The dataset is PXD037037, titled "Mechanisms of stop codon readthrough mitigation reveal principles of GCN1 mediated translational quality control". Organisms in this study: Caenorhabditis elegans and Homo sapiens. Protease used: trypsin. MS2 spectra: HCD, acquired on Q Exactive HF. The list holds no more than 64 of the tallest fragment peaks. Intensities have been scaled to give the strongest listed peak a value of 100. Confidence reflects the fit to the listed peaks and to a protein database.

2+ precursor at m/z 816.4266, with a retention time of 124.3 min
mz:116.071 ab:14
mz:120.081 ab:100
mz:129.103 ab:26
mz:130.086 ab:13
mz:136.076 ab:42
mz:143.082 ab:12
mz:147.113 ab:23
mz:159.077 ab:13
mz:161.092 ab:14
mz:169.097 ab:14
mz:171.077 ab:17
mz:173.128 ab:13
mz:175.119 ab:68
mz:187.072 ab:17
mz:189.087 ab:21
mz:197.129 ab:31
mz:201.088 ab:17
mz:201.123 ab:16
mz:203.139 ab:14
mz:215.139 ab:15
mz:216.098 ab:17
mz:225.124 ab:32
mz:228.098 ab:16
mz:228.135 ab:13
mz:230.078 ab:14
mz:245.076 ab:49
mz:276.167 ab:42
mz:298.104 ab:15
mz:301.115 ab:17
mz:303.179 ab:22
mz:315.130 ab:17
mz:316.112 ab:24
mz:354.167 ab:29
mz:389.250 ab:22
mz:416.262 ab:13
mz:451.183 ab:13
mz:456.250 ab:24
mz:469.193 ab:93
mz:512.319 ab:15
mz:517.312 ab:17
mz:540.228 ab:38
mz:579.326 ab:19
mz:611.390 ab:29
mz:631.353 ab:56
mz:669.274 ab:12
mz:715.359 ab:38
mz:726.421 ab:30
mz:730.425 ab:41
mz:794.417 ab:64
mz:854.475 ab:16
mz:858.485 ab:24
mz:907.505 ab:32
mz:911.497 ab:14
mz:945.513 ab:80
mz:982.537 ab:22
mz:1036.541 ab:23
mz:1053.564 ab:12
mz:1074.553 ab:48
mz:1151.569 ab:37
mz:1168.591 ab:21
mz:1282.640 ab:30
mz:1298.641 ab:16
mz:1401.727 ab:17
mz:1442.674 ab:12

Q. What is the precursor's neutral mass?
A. It is 1630.839 Da, since (m/z − 1.00728) × 2 gives that value.

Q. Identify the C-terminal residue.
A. That is alanine (A).

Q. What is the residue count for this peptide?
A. Number of residues: 15.

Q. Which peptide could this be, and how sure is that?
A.
1) REILVDQGAADNFLA (prob. 0.99)

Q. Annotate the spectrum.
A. 203.139 y_2, 512.319 b_4, 611.390 b_5, 726.421 b_6, 854.475 b_7, 911.497 b_8, 456.250 b_8²⁺, 982.537 b_9, 1053.564 b_10, 1168.591 b_11, 1282.640 b_12, 715.359 b_13²⁺, 1036.541 b_10-NH3, 1151.569 b_11-NH3, 301.115 internal-DQG, 315.130 internal-GAAD, 120.081 immonium F

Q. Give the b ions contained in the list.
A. b4, b5, b6, b7, b8, b9, b10, b11, b12 and b13.

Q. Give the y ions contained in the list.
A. y2.